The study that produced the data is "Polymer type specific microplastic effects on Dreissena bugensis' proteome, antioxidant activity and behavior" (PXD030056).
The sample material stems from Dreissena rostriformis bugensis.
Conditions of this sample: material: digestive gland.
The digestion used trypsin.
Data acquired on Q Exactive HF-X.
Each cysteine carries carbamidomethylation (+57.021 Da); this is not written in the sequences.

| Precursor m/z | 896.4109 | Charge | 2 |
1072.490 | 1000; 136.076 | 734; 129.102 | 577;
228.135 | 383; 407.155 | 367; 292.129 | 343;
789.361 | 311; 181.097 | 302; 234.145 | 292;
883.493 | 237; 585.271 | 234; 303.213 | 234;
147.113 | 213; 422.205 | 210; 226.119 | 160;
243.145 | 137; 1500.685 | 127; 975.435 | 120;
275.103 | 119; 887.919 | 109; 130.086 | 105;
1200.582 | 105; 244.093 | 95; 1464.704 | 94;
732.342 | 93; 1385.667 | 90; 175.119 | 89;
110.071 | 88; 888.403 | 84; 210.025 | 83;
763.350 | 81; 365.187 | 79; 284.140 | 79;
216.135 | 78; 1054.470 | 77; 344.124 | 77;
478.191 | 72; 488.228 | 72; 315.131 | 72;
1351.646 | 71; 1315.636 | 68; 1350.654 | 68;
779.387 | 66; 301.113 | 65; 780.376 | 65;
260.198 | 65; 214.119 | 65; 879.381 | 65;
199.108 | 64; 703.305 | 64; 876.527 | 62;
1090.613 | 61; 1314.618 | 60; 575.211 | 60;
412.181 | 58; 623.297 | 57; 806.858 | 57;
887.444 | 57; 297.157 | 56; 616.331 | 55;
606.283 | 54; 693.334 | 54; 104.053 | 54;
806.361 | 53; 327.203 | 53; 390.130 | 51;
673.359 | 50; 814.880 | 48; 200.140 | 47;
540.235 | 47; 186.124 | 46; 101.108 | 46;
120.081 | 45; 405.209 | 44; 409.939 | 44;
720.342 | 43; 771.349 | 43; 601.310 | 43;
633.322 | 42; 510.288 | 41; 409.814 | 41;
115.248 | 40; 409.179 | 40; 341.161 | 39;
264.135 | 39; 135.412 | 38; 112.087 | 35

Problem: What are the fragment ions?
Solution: 147.11 y1 +K, 234.15 y2 +S, 365.19 y3 +M, 422.21 y4 +G, 585.27 y5 +Y, 732.34 y6 +F, 789.36 y7 +G, 975.44 y8 +W, 488.23 y8++, 1072.49 y9 +P, 1200.58 y10 +K, 1314.62 y11 +N, 1385.67 y12 +A, 693.33 y12++, 1500.69 y13 +D, 814.88 y14++ +Q, 292.13 b2 +YQ, 407.16 b3 +D, 478.19 b4 +A, 720.34 b6 +NK, 129.10 y1-H2O, 130.09 y1-NH3, 216.14 y2-H2O, 771.35 y7-H2O, 1054.47 y9-H2O, 806.36 y14-NH3++, 275.10 b2-NH3, 390.13 b3-NH3, 575.21 b5-NH3, 703.31 b6-NH3, 264.14 a2, 243.15 internal NK, 244.09 internal QD, 284.14 internal PW, 301.11 internal DAN, 315.13 internal QDA, 341.16 internal PWG, 101.11 imm(K), 104.05 imm(M), 120.08 imm(F), 136.08 imm(Y), 806.86 y14-NH3++ 13C

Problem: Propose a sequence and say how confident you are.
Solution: YQDANKPWGFYGMSK
Conf.: firm, 99%

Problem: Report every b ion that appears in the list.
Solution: b2, b3, b4 and b6.

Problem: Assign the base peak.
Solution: The peak at m/z 1072.490 is the ion y9, which here means the last 9 residues (PWGFYGMSK), charge 1+.

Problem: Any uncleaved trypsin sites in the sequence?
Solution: None.